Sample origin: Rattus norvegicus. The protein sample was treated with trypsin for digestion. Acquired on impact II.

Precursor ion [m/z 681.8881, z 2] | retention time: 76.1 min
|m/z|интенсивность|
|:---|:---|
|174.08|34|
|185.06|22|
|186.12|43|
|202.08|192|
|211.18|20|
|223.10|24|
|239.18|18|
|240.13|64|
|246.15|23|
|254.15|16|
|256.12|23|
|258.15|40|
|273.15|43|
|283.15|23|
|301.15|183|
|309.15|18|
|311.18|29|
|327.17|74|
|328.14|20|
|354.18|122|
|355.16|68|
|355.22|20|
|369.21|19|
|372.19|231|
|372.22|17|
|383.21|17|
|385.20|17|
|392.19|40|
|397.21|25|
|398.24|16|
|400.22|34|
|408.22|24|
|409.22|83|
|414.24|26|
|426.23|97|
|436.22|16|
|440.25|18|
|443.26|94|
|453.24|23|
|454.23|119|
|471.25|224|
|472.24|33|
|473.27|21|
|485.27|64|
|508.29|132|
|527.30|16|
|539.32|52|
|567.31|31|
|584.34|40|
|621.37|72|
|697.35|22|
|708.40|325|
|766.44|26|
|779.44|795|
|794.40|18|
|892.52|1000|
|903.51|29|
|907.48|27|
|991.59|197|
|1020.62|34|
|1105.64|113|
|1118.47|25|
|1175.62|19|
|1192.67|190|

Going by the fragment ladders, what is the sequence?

The precursor m/z of 681.8881 at charge 2+ translates to a neutral mass of 1361.762 Da.

y series | from C-terminus | start H2O + H+ (19.018):
y2 246.15: +227.13 = a gap (could be A + R, or L/I + N, or Q + V, in either order)
y3 409.22: +163.07 = Y
y4 508.29: +99.07 = V
y5 621.37: +113.08 = L/I
y6 708.40: +87.03 = S
y7 779.44: +71.04 = A
y8 892.52: +113.08 = L/I
y9 991.59: +99.07 = V
y10 1105.64: +114.05 = N
y11 1192.67: +87.03 = S
MH+ minus the last y ion: 170.10 = a gap (could be A + V, or G + L/I, in either order)

Start at 1.007 (a proton) and follow the b series from the N-terminus:
b? 258.15: +257.14 = a gap (could be E + K, or R + T, in either order)
b? 372.19: +114.04 = N
b? 471.25: +99.06 = V
b? 584.34: +113.09 = L/I

The steps fix [gap 170.10]SNVLASLVY[gap 227.13], where a mass stands for residues that they leave open. Each L may be isoleucine.

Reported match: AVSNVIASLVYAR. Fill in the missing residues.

170.10 = AV (calculated 170.106)
227.13 = AR (calculated 227.138)
The whole peptide comes to 1361.767 Da, against 1361.762 measured.

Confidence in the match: 99%
Explained peaks:
174.08,internal SN-CO
202.08,internal SN
240.13,b3-H2O
246.15,y2
258.15,b3
301.15,internal VSN
354.18,b4-H2O
355.16,b4-NH3
372.19,b4
392.19,y3-NH3
398.24,internal NVIA
400.22,internal VSNV
409.22,y3
443.26,a5
453.24,b5-H2O
454.23,b5-NH3
471.25,b5
508.29,y4
567.31,b6-NH3
584.34,b6
621.37,y5
708.40,y6
779.44,y7
892.52,y8
991.59,y9
1105.64,y10
1175.62,y11-NH3
1192.67,y11